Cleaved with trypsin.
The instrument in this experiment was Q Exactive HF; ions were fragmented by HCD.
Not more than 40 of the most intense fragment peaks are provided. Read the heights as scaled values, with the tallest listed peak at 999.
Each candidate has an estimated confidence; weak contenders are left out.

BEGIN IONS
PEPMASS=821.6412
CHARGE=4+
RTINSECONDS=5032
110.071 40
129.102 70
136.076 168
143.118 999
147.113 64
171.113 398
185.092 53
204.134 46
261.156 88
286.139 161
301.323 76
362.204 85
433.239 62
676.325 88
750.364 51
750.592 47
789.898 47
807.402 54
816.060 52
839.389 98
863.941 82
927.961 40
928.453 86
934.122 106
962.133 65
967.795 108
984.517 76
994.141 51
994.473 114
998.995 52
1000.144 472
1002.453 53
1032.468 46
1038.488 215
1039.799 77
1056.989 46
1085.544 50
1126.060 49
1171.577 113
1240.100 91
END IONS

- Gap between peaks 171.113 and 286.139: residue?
  A gap of 115.026 fits aspartate (D), residue mass 115.027.

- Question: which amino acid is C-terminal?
  K, that is, lysine.

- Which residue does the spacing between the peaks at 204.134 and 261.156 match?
  The difference is 57.022, which corresponds to glycine (G), residue mass 57.021.

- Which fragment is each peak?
  143.118 → a2
1000.144 → y27^3
171.113 → b2
1038.488 → y28^3
136.076 → Y immonium
286.139 → b3
1171.577 → y21^2
967.795 → y26^3
839.389 → y8
1240.100 → y22^2
261.156 → y3
676.325 → y7
362.204 → y4
863.941 → y15^2
984.517 → y17^2
129.102 → y1-H2O
147.113 → y1
433.239 → y5
807.402 → y14^2
1002.453 → y9
750.364 → y27^4
1085.544 → y19^2
204.134 → y2
110.071 → H immonium

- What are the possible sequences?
  1. GIDPTGTYHGDSDLQLERINVYYNEATGGK (0.99)